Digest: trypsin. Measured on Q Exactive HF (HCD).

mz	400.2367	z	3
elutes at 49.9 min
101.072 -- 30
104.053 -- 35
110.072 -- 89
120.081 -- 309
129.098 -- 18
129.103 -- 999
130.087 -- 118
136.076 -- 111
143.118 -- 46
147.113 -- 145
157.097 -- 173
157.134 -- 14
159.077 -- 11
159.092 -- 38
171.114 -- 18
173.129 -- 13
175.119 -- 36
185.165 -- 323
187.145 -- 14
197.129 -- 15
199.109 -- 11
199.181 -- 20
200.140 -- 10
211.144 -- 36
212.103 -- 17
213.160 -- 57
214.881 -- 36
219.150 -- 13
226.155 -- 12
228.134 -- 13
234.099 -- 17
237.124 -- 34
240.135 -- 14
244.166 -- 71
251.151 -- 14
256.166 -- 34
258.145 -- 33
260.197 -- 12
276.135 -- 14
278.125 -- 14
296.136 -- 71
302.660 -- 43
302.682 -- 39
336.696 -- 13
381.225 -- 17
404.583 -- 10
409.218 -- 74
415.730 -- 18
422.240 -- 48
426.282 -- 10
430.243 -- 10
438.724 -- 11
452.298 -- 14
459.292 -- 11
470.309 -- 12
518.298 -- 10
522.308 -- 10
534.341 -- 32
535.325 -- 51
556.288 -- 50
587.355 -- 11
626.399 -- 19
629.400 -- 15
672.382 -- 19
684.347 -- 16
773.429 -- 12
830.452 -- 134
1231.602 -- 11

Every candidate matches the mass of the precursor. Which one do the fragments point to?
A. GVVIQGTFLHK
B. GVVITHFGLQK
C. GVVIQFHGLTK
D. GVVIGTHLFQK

GVVIGTHLFQK (D).

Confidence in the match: confident, 99%
Explained peaks:
101.072: imm Q
110.072: imm H
120.081: imm F
129.103: a2+
130.087: y1-NH3+
143.118: internal IG-CO
147.113: y1+
157.097: b2+
159.077: internal GT
171.114: internal IG
185.165: internal VI-CO
213.160: internal VI
251.151: internal HL
256.166: b3+
258.145: y2-NH3+
276.135: internal FQ
278.125: internal GTH-H2O
296.136: internal GTH
336.696: y5++
409.218: internal IGTH
415.730: y7++
422.240: y3+
518.298: y4-NH3+
535.325: y4+
672.382: y5+
773.429: y6+
830.452: y7+